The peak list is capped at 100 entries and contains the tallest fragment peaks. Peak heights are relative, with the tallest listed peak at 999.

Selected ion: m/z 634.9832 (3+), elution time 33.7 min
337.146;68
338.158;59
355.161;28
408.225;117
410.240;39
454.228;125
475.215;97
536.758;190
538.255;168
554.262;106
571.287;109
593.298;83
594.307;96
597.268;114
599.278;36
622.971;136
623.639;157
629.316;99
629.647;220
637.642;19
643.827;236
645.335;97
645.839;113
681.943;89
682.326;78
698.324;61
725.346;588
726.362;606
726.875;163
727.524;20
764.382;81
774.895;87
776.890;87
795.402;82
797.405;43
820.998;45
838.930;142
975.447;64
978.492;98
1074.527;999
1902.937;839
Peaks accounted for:
ion	m/z
y8	975.447
y9^2 +P	536.758
y10^2 +L	593.298
y11^2 +T	643.827
y12^2 +Y	725.346
y13^2 +V	774.895
y14^2 +Q	838.930
b3 +EPQ	355.161
b4 +V	454.228
b3-18	337.146
b5-18	599.278
precursor-17^3	629.316
precursor	1902.937
precursor-17^3+i	629.647
Best hit: EPQVYTLPPSREEM[Oxidation]T[Dehydrated]K (10%) or EPQVYTLPPS[Dehydrated]REEM[Oxidation]TK (10%) or EPQVYTLPPSRE[Dehydrated]EM[Oxidation]TK (5%) or EPQVYTLPPSREE[Dehydrated]M[Oxidation]TK (5%)
Observed mass: 1901.928 Da

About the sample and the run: Protease used: trypsin. What were the spectra measured on? Q Exactive.